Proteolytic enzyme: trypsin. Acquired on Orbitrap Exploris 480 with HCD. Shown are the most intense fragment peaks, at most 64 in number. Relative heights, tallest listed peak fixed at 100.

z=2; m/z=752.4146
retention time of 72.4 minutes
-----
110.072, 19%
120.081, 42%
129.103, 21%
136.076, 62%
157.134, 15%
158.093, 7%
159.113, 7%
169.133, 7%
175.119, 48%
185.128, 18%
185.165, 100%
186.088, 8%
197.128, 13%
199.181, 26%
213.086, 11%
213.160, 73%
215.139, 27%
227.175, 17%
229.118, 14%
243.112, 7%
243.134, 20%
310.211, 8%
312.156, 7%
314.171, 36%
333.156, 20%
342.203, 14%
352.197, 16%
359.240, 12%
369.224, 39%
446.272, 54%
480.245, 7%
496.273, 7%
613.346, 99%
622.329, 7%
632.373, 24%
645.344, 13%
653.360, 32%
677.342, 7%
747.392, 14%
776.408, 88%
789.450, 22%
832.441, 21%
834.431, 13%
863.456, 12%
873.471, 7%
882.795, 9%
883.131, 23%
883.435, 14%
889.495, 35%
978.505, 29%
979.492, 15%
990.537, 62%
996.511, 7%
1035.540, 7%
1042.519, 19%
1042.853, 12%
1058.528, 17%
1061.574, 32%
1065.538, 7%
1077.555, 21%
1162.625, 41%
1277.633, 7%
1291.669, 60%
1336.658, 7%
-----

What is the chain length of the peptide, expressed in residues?
Length: 13 residues.

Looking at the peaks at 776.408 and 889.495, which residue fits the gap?
The residue mass of leucine or isoleucine (L/I) is 113.084, which matches the gap of 113.087.

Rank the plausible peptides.
LVETATLYPFPPR
Posterior probability: 99%

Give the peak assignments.
imm(F) = 120.08 | imm(Y) = 136.08 | y1-NH3+ = 158.09 | y1+ = 175.12 | a2+ = 185.17 | int. TL-H2O = 197.13 | b2+ = 213.16 | int. TL = 215.14 | int. VE = 229.12 | b3+ = 342.20 | y3-NH3+ = 352.20 | y3+ = 369.22 | b5-H2O+ = 496.27 | y5+ = 613.35 | y6+ = 776.41 | b8-H2O+ = 873.47 | y7+ = 889.50 | y8+ = 990.54 | y9+ = 1061.57 | y10+ = 1162.63 | y11+ = 1291.67

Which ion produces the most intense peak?
m/z 185.165, ion a2+, the first 2 residues (LV), charge 1+, minus CO.